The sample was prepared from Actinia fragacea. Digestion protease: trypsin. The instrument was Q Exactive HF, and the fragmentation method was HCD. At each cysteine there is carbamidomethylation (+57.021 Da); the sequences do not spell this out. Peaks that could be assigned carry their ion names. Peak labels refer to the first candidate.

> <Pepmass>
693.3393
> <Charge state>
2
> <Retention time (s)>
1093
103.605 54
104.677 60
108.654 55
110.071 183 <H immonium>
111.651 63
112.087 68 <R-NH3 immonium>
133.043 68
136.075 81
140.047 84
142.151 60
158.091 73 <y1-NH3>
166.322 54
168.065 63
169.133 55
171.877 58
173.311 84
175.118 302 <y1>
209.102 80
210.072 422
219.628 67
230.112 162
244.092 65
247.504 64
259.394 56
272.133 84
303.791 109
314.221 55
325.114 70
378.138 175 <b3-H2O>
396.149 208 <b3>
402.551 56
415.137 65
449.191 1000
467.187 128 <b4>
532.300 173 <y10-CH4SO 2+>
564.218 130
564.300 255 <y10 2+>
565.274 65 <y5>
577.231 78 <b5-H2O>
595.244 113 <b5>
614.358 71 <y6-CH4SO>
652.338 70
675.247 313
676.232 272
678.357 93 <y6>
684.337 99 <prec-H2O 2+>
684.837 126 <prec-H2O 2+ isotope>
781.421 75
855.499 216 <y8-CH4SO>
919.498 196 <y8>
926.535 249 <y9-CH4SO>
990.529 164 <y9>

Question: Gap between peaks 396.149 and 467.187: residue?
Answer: The gap equals 71.038 and corresponds to alanine (A), which has a residue mass of 71.037.

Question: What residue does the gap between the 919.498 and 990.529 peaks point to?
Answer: Gap 71.031: alanine (A), residue mass 71.037.

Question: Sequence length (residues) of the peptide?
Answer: Its length is 12 residues.

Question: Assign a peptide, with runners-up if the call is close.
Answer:
#1 EEHAQIIVM(ox)GSR (probable, 90%)

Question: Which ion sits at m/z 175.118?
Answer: Assignment for m/z 175.118: y1, i.e. the last residue (R), charge 1+.

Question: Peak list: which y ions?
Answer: y1, y5, y6, y8, y9 and y10.